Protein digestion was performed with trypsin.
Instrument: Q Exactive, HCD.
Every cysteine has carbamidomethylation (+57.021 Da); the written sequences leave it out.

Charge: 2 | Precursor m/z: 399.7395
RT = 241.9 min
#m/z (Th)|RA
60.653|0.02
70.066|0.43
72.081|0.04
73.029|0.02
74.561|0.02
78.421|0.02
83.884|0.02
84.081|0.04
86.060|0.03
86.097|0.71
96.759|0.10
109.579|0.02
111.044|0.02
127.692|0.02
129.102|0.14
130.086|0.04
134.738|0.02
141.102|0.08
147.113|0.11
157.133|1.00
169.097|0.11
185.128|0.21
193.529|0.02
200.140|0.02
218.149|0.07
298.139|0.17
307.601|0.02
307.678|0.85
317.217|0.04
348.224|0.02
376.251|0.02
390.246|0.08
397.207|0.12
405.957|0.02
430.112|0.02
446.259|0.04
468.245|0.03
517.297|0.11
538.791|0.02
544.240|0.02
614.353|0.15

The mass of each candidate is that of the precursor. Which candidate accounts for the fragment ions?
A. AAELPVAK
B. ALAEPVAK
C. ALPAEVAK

Answer: C
Series b and y, matched ions: 3 for A, 6 for B and 8 for C.

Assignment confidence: confident
Matched peaks: y1 (147.11), y2 (218.15), y3 (317.22), y4 (446.26), y5 (517.30), y6 (614.35), y6^2 (307.68), b2 (185.13), y1-H2O (129.10), y1-NH3 (130.09), y2-H2O (200.14), a2 (157.13), int PA-CO (141.10), int PA (169.10), int PAE (298.14), int PAEV (397.21), int PAEVA (468.25), Imm-P (70.07), Imm-V (72.08), Imm-K-NH3 (84.08), Imm-L/I (86.10)